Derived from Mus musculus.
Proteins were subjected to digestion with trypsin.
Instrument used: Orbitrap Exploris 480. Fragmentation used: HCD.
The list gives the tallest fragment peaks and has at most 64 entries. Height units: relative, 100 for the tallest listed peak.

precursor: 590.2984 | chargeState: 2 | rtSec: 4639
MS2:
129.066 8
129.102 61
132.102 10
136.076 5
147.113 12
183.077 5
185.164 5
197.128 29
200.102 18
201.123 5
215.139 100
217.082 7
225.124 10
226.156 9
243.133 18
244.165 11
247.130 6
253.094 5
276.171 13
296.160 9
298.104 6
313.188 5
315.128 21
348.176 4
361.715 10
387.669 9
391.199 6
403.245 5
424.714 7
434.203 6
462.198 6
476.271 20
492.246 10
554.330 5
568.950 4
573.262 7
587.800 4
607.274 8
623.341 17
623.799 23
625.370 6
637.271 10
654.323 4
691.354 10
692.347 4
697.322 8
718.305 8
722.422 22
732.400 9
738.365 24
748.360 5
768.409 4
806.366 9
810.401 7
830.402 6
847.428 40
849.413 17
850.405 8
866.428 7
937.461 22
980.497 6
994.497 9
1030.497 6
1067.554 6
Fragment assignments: 132.102: y1, 247.130: y2, 348.176: y3, 476.271: y4, 623.341: y5, 738.365: y6, 866.428: y7, 937.461: y8, 243.133: b2, 849.413: y7-NH3, 424.714: y7-H2O++, 225.124: b2-H2O, 296.160: b3-H2O, 1030.497: b9-H2O, 215.139: a2, 313.188: int(IAQ), 315.128: int(AQD), 391.199: int(DFK), 462.198: int(AQDF), 492.246: int(DFKT)
Candidate: EIAQDFKTDL
Posterior probability: 99%
Lower-ranked matches: none
PTMs: none; Calculated mass: 1178.5819 Da; Precursor mass error: +0.3 ppm; Bonds covered: 8 of 9; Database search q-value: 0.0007; Specificity: one end was not made by the enzyme